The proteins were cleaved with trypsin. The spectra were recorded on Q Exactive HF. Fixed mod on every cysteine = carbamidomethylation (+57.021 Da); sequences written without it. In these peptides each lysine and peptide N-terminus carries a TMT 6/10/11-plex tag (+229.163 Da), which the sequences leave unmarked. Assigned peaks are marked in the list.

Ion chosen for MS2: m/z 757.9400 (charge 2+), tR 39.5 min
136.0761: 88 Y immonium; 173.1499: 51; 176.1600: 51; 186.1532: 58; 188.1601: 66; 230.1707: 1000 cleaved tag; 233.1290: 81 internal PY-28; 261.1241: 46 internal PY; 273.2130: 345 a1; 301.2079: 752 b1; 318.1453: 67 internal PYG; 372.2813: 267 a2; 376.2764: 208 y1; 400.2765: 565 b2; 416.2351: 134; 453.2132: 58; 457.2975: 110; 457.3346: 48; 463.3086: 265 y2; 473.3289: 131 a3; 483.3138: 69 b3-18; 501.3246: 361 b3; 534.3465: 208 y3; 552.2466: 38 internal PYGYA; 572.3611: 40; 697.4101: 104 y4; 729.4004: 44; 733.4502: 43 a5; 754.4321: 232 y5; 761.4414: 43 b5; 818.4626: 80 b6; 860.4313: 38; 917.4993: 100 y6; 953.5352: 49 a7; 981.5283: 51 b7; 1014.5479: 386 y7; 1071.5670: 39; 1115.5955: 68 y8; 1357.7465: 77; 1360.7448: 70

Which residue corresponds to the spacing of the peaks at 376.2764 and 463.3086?
Peak-to-peak difference 87.0322; matches serine (S), residue mass 87.0320.

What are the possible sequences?
AVTPYGYASK
Reliability: 0.99

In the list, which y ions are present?
y1, y2, y3, y4, y5, y6, y7 and y8.

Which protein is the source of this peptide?
Myomesin-1 (Myom1, Q62234), residues 373 to 382.

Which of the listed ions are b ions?
b1, b2, b3, b5, b6 and b7.